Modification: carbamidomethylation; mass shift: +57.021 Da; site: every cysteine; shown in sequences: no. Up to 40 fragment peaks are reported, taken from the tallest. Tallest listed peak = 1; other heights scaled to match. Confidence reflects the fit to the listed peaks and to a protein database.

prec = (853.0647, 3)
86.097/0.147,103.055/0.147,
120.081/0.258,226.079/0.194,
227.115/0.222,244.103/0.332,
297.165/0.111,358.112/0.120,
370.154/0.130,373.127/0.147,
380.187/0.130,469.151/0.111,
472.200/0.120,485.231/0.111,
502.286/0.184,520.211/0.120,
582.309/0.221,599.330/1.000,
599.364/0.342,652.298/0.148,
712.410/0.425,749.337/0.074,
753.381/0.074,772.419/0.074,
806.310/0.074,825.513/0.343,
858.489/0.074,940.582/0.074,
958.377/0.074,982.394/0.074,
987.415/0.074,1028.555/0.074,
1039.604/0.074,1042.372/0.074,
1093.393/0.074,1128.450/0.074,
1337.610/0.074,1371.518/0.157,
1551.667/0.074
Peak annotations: 599.330 = y5; 712.410 = y6; 1039.604 = y9; 1128.450 = b9; 1371.518 = b11; 582.309 = y5-NH3; 86.097 = imm L/I; 120.081 = imm F
Rank 1: GWSFFNEEMNEFVDLLPAQQR, probability 90%
Mods: none | Elemental formula: C116H165N29O35S | Calculated mass: 2556.1744 Da | Share of listed intensity explained: 37% | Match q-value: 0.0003 | From protein: Glucose-1-phosphate adenylyltransferase (glgC, P0A6V3) | Protein positions: 87-107 | Measured neutral mass: 2556.172 Da

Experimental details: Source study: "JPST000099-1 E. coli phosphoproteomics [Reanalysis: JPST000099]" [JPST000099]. The sample material stems from Escherichia coli. Proteolysis: trypsin. Instrument for these spectra: TripleTOF 5600.